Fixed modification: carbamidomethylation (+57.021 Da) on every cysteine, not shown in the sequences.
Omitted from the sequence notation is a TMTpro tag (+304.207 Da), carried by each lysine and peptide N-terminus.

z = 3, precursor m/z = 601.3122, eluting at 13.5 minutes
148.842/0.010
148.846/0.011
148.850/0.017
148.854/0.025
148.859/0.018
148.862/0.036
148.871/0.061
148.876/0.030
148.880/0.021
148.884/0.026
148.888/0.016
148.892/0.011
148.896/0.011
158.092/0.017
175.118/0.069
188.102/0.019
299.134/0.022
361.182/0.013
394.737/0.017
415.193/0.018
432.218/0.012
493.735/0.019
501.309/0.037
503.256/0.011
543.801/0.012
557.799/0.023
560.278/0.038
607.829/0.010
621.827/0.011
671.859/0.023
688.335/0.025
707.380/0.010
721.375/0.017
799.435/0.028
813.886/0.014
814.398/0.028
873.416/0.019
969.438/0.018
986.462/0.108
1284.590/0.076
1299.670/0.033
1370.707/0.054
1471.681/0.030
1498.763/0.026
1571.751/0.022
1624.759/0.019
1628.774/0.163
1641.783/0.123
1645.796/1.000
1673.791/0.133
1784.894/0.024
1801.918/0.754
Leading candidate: GRP(+15.99)GQP(+15.99)GQQGAAGER (more likely than not, 70%)
Annotation: 158.092: y1-NH3; 175.118: y1; 299.134: int(P(+15.99)GQ); 361.182: y3; 415.193: y4-NH3; 432.218: y4; 493.735: y10 2+; 501.309: b2-NH3; 503.256: y5; 557.799: b8 2+; 560.278: y6; 621.827: b9 2+; 688.335: y7; 721.375: b12 2+; 799.435: b5-NH3; 873.416: y9; 969.438: y10-NH3; 986.462: y10; 1284.590: y13; 1299.670: b10; 1370.707: b11; 1498.763: b13; 1801.918: p

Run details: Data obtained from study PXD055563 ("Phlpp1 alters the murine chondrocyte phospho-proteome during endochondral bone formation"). Source organism: Mus musculus. Recorded for this sample: material: chondrocytes; extract: total protein (unenriched); fraction: 01. For digestion, trypsin was used. Mass spectrometer: Orbitrap Fusion Lumos.